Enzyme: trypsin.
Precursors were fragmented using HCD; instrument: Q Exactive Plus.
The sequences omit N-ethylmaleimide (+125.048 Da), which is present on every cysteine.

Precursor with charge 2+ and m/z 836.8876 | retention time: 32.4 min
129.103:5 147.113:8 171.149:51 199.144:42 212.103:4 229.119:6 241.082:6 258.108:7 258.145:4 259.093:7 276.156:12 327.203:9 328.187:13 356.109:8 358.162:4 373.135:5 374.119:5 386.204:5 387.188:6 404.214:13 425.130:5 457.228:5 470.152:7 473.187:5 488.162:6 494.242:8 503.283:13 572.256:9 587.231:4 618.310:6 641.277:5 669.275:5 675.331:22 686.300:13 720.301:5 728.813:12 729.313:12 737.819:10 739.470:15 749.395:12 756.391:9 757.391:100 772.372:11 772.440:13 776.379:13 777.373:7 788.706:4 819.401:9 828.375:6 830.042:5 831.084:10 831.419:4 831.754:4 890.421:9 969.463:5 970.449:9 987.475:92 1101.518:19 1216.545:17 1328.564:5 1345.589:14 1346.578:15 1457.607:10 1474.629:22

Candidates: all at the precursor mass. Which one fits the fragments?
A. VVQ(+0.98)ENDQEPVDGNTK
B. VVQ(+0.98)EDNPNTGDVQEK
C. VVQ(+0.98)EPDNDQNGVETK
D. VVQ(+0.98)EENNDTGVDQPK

Candidate B, VVQ(+0.98)EDNPNTGDVQEK. Count the b and y ions that match: 11 for A, 20 for B, 9 for C and 8 for D.

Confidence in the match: probable, 90%
Identified fragments:
  987.475 y9
  171.149 a2
  199.144 b2
  675.331 y6
  1474.629 y13
  1101.518 y10
  1216.545 y11
  1345.589 y12
  503.283 y4
  404.214 y3
  328.187 b3
  686.300 b6
  776.379 y7
  276.156 y2
  729.313 y13-NH3++
  728.813 y13-H2O++
  737.819 y13++
  1457.607 y13-NH3
  890.421 y8
  572.256 b5
  970.449 y9-NH3
  356.109 int Q(+0.98)ED-H2O
  494.242 y9++
  147.113 y1
  259.093 int Q(+0.98)E
  258.108 int QE
  387.188 y3-NH3
  618.310 y5
  828.375 precursor-NH3++
  241.082 int Q(+0.98)E-H2O
  229.119 int VQ(+0.98)
  488.162 int Q(+0.98)EDN
  374.119 int Q(+0.98)ED
  129.103 y1-H2O
  969.463 y9-H2O
  1328.564 y12-NH3
  457.228 b4
  473.187 int VQ(+0.98)ED
  669.275 b6-NH3
  386.204 y3-H2O
  258.145 y2-H2O
  358.162 int VQ(+0.98)E
  212.103 int NP